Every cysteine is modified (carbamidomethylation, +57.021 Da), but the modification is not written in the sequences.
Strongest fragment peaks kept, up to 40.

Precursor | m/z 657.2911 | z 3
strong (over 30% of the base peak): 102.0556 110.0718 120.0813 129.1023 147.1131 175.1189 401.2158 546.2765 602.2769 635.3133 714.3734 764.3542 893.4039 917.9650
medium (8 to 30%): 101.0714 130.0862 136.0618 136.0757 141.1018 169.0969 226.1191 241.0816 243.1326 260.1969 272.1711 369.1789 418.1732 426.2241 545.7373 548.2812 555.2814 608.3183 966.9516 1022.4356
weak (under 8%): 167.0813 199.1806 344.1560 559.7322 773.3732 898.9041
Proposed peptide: (-17.03)-QRKT(+79.97)EELEEESFPER [0.99]
Mods: cyclisation to pyroglutamate on the N-terminus and phosphorylation on T4
Elemental formula: C80H125N22O34P
Matched intensity: 38%
Bonds covered: 8 of 14
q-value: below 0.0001
Species: Homo sapiens
Stretches of unproven order: Q1-E6, P13-E14
Annotation:
101.07	immonium Q
102.06	immonium E
120.08	immonium F
175.12	y1
369.18	b6-H3PO4²⁺
401.22	y3
418.17	b6²⁺
548.28	y4
608.32	b5-H3PO4
635.31	y5
764.35	y6
893.40	y7
1022.44	y8

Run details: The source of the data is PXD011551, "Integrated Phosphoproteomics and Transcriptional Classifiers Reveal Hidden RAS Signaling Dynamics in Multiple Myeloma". The sample originates from Homo sapiens. Sample conditions: health: multiple myeloma; strain: MM.1S; extract: phosphopeptide enrichment (Fe3+-IMAC). Digestion protease: trypsin. Acquisition: HCD on Q Exactive Plus.